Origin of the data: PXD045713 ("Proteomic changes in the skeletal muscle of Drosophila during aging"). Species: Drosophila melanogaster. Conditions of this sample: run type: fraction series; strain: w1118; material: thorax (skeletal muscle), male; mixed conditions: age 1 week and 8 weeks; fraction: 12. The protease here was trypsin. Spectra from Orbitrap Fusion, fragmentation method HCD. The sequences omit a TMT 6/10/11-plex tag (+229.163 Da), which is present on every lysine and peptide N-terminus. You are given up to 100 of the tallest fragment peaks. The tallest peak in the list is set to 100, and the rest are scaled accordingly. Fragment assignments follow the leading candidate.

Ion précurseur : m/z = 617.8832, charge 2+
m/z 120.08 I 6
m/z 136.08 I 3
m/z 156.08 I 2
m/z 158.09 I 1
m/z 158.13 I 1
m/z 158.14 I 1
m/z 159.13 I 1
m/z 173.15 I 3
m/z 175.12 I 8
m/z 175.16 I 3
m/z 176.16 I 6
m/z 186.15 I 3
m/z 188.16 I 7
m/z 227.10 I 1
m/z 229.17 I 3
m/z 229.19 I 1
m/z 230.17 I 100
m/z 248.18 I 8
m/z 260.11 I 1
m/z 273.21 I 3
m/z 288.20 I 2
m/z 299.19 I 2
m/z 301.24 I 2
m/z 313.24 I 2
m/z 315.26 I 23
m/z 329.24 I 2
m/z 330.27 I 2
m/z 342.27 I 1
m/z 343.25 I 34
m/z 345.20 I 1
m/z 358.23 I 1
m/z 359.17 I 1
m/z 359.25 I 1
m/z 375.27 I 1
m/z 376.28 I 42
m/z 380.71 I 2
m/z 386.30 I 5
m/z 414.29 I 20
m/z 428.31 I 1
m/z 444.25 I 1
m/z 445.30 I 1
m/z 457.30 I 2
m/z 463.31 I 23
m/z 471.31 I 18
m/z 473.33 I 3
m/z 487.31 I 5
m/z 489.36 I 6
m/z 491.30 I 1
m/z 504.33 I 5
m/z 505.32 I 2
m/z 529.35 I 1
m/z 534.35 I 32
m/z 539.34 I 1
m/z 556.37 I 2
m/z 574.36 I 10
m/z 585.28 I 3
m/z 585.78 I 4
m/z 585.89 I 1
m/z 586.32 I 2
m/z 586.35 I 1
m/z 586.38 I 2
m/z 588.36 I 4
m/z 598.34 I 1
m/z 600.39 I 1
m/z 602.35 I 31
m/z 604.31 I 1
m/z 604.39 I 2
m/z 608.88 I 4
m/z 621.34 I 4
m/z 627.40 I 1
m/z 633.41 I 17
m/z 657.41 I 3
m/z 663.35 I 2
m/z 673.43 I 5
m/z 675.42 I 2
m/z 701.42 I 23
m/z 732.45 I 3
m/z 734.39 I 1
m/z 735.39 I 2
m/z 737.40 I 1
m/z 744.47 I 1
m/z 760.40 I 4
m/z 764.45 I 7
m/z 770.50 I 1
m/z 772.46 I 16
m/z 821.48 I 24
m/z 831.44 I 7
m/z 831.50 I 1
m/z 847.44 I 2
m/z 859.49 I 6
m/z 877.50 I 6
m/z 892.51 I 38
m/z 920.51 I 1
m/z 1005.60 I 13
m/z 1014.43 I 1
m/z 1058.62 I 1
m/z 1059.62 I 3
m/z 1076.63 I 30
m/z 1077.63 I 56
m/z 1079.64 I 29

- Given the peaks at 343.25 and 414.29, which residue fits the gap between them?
  Delta = 71.04; match: alanine (A) (residue mass 71.04).

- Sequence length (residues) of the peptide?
  A total of 8 residues.

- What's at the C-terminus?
  Lysine, K.

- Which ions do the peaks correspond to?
  y1	376.28
y2	463.31
y3	534.35
y4	633.41
y5	764.45
y6	821.48
y7	892.51
b1	343.25
b2	414.29
b3	471.31
b4	602.35
b5	701.42
b6	772.46
b7	859.49
y1-NH3	359.25
y2-H2O	445.30
a1	315.26
a2	386.30
a4	574.36
a5	673.43
a6	744.47
a7	831.50
p-H2O 2+	608.88
internal AGM	260.11
internal AGMV	359.17
tag ion	230.17

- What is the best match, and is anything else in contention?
  LAGMVASK (prob. 99%)

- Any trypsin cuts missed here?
  None.